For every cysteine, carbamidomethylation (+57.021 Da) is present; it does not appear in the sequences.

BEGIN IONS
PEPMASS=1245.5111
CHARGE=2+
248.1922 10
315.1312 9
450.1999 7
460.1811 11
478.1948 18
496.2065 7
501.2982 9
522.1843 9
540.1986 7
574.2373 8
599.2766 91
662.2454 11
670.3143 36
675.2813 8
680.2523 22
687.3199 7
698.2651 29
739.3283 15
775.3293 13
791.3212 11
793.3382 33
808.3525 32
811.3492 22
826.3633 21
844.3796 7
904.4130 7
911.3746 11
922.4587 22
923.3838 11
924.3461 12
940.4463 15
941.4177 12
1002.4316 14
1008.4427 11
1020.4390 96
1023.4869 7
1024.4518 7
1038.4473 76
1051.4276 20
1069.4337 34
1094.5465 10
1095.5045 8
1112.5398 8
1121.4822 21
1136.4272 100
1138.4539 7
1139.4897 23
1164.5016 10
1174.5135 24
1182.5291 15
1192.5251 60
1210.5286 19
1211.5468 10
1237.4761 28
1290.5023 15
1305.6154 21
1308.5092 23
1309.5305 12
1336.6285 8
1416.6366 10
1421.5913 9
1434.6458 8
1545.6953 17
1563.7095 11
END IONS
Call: SASSYSDIEEIATPDSS(+79.97)APSS(+79.97)PK(+4.03) (prob. 70%); else SASSYSDIEEIATPDS(+79.97)SAPSS(+79.97)PK(+4.03) (prob. 15%); else SASSYSDIEEIATPDSS(+79.97)APS(+79.97)SPK(+4.03) (prob. 10%)
These differ only in where the modification sits.
Species: Homo sapiens
Matched peaks, assuming the first:
y2 248.1922
b4-H2O 315.1312
b5-H2O 478.1948
b5 496.2065
y5-H3PO4 501.2982
y5 599.2766
y6 670.3143
b7-H2O 680.2523
b7 698.2651
b8-H2O 793.3382
b8 811.3492
y8-H3PO4 826.3633
y8 924.3461
y10-H3PO4 1038.4473
b10-H2O 1051.4276
b10 1069.4337
y10 1136.4272
y11-H3PO4 1139.4897
b11-H2O 1164.5016
b11 1182.5291
y12-H3PO4 1210.5286
y11 1237.4761
y12-H2O 1290.5023
y12 1308.5092
y13 1421.5913

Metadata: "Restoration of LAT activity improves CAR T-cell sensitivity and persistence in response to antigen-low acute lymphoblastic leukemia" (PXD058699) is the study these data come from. Species: Homo sapiens. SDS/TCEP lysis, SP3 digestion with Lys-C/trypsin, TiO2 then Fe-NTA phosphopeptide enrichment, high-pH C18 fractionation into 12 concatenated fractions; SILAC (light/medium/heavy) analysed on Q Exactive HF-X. Digestion was done with trypsin. Spectra were acquired on Q Exactive HF-X. Processing: isotope clusters collapsed and converted to charge 1; other peaks left as measured.